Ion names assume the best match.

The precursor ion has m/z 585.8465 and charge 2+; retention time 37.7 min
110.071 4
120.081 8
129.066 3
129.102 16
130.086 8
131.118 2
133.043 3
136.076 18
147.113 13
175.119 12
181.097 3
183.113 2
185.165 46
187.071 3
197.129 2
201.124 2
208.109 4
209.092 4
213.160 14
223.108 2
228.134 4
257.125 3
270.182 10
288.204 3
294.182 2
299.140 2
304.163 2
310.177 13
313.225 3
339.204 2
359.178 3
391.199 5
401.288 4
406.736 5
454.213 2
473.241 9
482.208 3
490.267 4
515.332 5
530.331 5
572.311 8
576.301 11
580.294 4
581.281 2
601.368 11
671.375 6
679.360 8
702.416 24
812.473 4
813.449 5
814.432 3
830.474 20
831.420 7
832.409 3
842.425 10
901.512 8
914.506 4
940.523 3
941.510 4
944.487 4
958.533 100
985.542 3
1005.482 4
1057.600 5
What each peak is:
ion	m/z
GA internal	129.066
y1+	175.119
a2+	185.165
b2+	213.160
VGA internal	228.134
GAQ internal	257.125
b3+	270.182
y2+	288.204
y3+	401.288
y7-H2O++	406.736
y4+	530.331
y5+	601.368
y6+	702.416
y7-NH3+	813.449
y7+	830.474
y8+	901.512
y9-H2O+	940.523
y9-NH3+	941.510
y9+	958.533
y10+	1057.600
Proposed peptide: LVGAQTAELIR [0.99]
Mods: none
Formula: C51H91N15O16
Theoretical neutral mass: 1169.6768 Da
Mass error: +1.4 ppm
Bond coverage: 10 of 10

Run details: The sample was digested using trypsin. What were the spectra measured on? Orbitrap Fusion Lumos.